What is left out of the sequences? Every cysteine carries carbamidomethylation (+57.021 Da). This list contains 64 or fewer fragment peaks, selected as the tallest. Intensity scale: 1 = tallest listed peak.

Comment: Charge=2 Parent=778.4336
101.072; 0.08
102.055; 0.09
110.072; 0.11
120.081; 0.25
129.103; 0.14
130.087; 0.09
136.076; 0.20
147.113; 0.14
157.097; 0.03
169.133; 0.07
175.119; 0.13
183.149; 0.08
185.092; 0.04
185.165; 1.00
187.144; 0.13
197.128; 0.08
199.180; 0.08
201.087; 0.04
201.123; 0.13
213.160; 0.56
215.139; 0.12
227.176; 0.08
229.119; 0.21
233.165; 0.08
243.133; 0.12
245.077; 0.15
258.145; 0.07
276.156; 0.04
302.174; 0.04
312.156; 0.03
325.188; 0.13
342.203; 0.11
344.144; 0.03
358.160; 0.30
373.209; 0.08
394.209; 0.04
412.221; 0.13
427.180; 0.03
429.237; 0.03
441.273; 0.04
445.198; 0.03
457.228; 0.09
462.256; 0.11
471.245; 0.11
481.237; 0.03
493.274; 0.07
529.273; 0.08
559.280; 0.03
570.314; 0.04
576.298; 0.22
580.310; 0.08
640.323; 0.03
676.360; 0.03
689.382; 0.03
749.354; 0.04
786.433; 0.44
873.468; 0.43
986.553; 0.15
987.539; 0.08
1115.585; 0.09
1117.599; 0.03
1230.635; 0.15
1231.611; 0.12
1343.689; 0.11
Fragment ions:
y1 +K 147.113
y2 +E 276.156
y4 +SV 462.256
y5 +N 576.298
y6 +I 689.382
y7 +P 786.433
y8 +S 873.468
y9 +L 986.553
y10 +E 1115.585
y11 +D 1230.635
b2 +VI 213.160
b4 +LD 441.273
b5 +E 570.314
y1-H2O 129.103
y1-NH3 130.087
y2-H2O 258.145
a2 185.165
internal SP-CO 157.097
internal SP 185.092
internal IL-CO 199.180
internal LS 201.123
internal EL-CO 215.139
internal IL 227.176
internal LD 229.119
internal EL 243.133
internal DE 245.077
internal PIN 325.188
internal ILD 342.203
internal LDE 358.160
internal SPIN 412.221
internal ILDE 471.245
immonium E 102.055
Proposed sequence: VILDELSPINSVEK
Estimated confidence: 99%
Theoretical neutral mass: 1554.8505 Da
Precursor mass error: +1.4 ppm
Backbone bonds with an ion: 11 of 13
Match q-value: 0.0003
Protein match: NADH dehydrogenase subunit 9-ribosomal protein S14 fusion protein (nad9-rps14, A0A6G7IVZ7)
Protein positions: 85-98
Species: Phaeodactylum tricornutum
Neutral mass: 1554.853 Da
Residues the ladder does not order: V1-I2, S11-V12

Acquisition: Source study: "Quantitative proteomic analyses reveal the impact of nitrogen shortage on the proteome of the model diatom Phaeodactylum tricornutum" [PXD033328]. organism=Phaeodactylum tricornutum. Sample conditions: strain: Pt1 CCMP2561; material: cells; time: 7 days. Enzymatic digestion was performed using trypsin. Data were collected with HCD fragmentation on Q Exactive HF.